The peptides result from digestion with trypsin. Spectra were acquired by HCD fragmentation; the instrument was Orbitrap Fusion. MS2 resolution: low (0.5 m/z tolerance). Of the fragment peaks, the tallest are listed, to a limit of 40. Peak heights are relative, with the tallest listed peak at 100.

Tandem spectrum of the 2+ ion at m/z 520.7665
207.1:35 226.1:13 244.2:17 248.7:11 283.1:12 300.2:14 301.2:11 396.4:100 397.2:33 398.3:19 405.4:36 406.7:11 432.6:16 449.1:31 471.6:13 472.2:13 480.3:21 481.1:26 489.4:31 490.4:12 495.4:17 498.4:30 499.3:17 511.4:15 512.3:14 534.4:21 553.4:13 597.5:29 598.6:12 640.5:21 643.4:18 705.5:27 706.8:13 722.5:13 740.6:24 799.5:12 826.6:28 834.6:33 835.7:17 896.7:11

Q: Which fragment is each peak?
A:
mz,ion
207.1,y2 +TS
449.1,y4 +LE
643.4,y6 +PP
740.6,y7 +P
495.4,b5
705.5,b7 +PL
834.6,b8 +E
722.5,y7-H2O
283.1,b3-H2O
835.7,b8 isotope

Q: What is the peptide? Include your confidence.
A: GDKPPPLETS
Chance of being right: 99%
Lower-ranked matches: nothing close

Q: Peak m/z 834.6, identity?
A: That's b8 at m/z 834.6, in other words the first 8 residues (GDKPPPLE), charge 1+.